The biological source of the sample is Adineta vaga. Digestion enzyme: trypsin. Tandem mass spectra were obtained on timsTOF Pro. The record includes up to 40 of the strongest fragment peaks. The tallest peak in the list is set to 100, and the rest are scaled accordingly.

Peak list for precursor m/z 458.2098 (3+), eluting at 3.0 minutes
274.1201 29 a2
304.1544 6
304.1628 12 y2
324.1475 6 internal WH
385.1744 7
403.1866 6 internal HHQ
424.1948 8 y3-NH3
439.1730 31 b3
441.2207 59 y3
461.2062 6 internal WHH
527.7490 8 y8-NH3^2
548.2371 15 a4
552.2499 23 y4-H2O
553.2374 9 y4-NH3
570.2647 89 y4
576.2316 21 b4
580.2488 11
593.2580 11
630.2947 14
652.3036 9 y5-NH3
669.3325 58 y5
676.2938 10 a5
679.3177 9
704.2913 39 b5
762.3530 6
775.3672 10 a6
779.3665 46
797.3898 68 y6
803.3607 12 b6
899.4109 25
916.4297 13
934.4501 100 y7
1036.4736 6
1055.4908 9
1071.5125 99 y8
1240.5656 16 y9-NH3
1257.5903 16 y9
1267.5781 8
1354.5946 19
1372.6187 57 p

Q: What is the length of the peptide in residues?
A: Its length is 10 residues.

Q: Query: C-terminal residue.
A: R, arginine.

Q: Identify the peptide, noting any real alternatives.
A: DWHHQVEHER (99%)